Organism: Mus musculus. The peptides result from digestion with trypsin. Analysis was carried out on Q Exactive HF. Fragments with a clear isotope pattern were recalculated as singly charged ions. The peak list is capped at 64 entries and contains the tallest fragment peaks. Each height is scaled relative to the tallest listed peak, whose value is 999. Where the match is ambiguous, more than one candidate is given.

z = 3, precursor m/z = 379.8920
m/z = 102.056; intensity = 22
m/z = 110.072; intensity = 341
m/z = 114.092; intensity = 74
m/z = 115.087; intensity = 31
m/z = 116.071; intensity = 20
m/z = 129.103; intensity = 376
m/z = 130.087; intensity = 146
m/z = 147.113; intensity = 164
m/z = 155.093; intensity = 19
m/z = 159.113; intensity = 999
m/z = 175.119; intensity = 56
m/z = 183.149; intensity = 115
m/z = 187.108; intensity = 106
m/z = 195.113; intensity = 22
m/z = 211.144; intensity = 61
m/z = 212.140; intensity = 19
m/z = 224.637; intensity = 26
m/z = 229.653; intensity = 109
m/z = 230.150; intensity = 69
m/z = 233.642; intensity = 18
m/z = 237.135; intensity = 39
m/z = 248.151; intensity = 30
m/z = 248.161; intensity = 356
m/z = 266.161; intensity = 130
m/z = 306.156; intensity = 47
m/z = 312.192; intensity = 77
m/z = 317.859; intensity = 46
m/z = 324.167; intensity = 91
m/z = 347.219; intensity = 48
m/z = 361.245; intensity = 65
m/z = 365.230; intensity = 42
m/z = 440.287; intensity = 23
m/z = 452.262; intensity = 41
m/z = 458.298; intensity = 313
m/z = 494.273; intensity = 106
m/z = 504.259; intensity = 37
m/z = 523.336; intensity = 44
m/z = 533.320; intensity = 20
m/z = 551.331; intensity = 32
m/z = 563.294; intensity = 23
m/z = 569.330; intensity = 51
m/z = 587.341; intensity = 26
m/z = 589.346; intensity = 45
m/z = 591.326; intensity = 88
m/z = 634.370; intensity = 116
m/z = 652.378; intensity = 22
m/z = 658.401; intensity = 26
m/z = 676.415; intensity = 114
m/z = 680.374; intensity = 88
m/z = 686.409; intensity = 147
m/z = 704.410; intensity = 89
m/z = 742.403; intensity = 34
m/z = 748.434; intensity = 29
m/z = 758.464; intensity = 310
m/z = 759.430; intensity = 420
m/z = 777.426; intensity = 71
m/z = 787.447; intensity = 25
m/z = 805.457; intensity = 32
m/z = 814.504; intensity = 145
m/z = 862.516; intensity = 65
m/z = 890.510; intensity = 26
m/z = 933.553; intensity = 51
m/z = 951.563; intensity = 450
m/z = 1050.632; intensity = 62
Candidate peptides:
#1 SVHKVEPITK, almost certain, 99%
Formula: C51H88N14O15 | Calculated mass: 1136.6554 Da | Mass error: -1.0 ppm | Backbone bonds with an ion: 9 of 9 | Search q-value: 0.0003 | Protein match: Proteasome subunit alpha type-2 (Psma2, P49722) | Residues: 61-70 | Organism: Mus musculus
Ions assigned: 102.056 = imm. E | 110.072 = imm. H | 116.071 = y2-NH3++ | 129.103 = y1-H2O | 130.087 = y1-NH3 | 147.113 = y1 | 159.113 = a2 | 183.149 = internal PI-CO | 187.108 = b2 | 211.144 = internal PI | 229.653 = y4++ | 230.150 = y2-H2O | 237.135 = internal VH | 248.161 = y2 | 266.161 = internal HK | 306.156 = b3-H2O | 312.192 = internal PIT | 317.859 = y8+++ | 324.167 = b3 | 361.245 = y3 | 365.230 = internal VHK | 440.287 = y4-H2O | 452.262 = b4 | 458.298 = y4 | 494.273 = internal HKVE | 523.336 = a5 | 533.320 = b5-H2O | 551.331 = b5 | 569.330 = y5-H2O | 587.341 = y5 | 652.378 = a6 | 680.374 = b6 | 686.409 = y6 | 777.426 = b7 | 814.504 = y7 | 862.516 = a8 | 890.510 = b8 | 933.553 = y8-H2O | 951.563 = y8 | 1050.632 = y9